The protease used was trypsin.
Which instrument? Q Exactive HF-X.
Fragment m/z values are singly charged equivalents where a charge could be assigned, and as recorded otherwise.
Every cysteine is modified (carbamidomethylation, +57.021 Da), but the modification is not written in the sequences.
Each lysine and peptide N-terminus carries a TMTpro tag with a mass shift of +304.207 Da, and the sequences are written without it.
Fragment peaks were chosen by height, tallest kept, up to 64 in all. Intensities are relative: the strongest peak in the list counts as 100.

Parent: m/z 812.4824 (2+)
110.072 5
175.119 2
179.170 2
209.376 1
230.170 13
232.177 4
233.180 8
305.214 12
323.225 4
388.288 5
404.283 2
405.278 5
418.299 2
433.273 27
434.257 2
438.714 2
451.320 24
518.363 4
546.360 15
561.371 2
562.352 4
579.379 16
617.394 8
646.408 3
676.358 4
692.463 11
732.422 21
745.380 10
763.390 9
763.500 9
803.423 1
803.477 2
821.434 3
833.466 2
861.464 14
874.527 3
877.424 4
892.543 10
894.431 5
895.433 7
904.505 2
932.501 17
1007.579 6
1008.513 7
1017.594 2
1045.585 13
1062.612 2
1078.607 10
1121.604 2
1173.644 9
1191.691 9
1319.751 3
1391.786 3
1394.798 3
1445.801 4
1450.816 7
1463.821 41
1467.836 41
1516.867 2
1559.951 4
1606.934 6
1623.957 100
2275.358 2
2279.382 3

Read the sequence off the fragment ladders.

The precursor is at m/z 812.4824, its charge is 2+, and its neutral mass is 1622.950 Da.

y series, reading in from the C-terminus, initial value water plus a proton (19.018):
y1 451.320: +432.302 = K(+304.21)
y2 579.379: +128.059 = Q
y3 692.463: +113.084 = L/I
y4 763.500: +71.037 = A
y5 892.543: +129.043 = E
y6 1007.579: +115.036 = D
y7 1078.607: +71.028 = A
y8 1191.691: +113.084 = L/I
From the final y ion to the full peptide (MH+): 432.27 = Q with the terminal +304.21

b ladder as read from the N-terminus, with a proton (1.007) as the base:
b1 433.273: +432.266 = Q with the terminal +304.21
b2 546.360: +113.087 = L/I
b3 617.394: +71.034 = A
b4 732.422: +115.028 = D
b5 861.464: +129.042 = E
b6 932.501: +71.037 = A
b7 1045.585: +113.084 = L/I
b8 1173.644: +128.059 = Q
Step from the final b ion to the whole peptide (MH+ - H2O): 432.30 = K(+304.21)

Assigned peptide QIADEALQK, theoretical mass 1622.949 Da. Telling L from I takes more than these masses.

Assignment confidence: 99%
What each peak is: 305.214 cleaved tag | 405.278 a1+ | 433.273 b1+ | 451.320 y1+ | 518.363 a2+ | 546.360 b2+ | 561.371 y2-H2O+ | 562.352 y2-NH3+ | 579.379 y2+ | 617.394 b3+ | 692.463 y3+ | 732.422 b4+ | 763.500 y4+ | 803.477 precursor-H2O++ | 833.466 a5+ | 861.464 b5+ | 874.527 y5-H2O+ | 892.543 y5+ | 904.505 a6+ | 932.501 b6+ | 1007.579 y6+ | 1017.594 a7+ | 1045.585 b7+ | 1078.607 y7+ | 1173.644 b8+ | 1191.691 y8+ | 1623.957 precursor+